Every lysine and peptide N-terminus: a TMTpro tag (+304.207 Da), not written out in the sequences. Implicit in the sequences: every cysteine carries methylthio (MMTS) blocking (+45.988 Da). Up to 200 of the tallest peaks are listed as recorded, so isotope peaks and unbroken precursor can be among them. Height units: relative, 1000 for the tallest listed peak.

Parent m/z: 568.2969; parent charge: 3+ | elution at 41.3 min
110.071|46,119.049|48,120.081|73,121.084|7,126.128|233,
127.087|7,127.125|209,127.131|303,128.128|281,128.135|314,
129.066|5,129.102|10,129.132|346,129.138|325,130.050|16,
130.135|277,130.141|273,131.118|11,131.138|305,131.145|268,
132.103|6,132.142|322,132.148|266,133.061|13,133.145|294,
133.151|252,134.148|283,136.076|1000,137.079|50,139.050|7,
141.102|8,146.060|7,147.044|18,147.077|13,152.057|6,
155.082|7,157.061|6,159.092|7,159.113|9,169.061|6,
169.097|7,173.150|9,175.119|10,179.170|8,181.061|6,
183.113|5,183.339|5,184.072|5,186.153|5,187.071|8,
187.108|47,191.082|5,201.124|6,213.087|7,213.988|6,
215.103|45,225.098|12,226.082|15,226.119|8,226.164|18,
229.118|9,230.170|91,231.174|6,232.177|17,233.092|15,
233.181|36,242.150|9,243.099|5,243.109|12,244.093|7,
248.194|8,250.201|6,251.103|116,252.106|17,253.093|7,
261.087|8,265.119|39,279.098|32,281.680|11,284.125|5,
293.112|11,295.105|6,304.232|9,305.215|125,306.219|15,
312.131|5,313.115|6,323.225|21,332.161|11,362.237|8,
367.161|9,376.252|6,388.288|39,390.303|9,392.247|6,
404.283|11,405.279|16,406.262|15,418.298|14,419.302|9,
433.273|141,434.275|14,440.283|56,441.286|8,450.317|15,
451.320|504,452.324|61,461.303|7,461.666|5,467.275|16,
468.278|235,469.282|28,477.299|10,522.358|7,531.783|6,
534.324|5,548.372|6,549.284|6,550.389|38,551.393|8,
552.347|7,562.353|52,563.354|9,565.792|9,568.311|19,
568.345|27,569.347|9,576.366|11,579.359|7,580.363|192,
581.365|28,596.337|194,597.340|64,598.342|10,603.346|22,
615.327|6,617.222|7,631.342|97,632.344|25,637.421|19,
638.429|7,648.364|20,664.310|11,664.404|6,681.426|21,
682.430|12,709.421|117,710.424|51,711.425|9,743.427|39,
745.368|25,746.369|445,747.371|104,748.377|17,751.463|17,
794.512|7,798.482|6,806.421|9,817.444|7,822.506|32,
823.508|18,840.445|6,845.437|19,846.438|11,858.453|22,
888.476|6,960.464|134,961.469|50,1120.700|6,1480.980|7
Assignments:
y1 451.320
y1(2+) 226.164
y2 580.363
y3 743.427
y4 858.453
b1 468.278
b2 631.342
b3 746.369
b4 845.437
b5 960.464
y2-18 562.353
y2-18(2+) 281.680
y4-18 840.445
a1 440.283
a2 603.346
a4 817.444
internal DV-28 187.108
internal DV 215.103
internal YD-28 251.103
internal YE-28 265.119
internal YD 279.098
internal YE 293.112
imm Y 136.076
whole tag 305.215
reporter 126.128
reporter 127.125
reporter 127.131
reporter 128.128
reporter 128.135
reporter 129.132
reporter 129.138
reporter 130.135
reporter 130.141
reporter 131.138
reporter 131.145
reporter 132.142
reporter 132.148
reporter 133.145
reporter 133.151
reporter 134.148
imm Y M+1 137.079
internal YD-28 M+1 252.106
whole tag M+1 306.219
a1 M+1 441.286
y1 M+1 452.324
b1 M+1 469.282
y2-18 M+1 563.354
y2 M+1 581.365
b2 M+1 632.344
b3 M+1 747.371
b3 M+2 748.377
b4 M+1 846.438
b5 M+1 961.469
Potential peptides:
1. YYDVDYEK	0.99
Mods: only the fixed ones | Mass error: -3.4 ppm | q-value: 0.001 | From protein: Protein disulfide-isomerase A3 (PDIA3, P30101) | Location: 264-271 | Organism: Homo sapiens | Specificity: one end was not made by the enzyme | Residues whose order the peaks leave open: none

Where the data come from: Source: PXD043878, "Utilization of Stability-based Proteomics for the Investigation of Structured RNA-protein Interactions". Taxonomy: Homo sapiens. Sample details: strain: LNCaP; material: nuclear lysate. Peptides were generated by digestion with trypsin. For these measurements the instrument was Orbitrap Exploris 480 and fragmentation was done by HCD.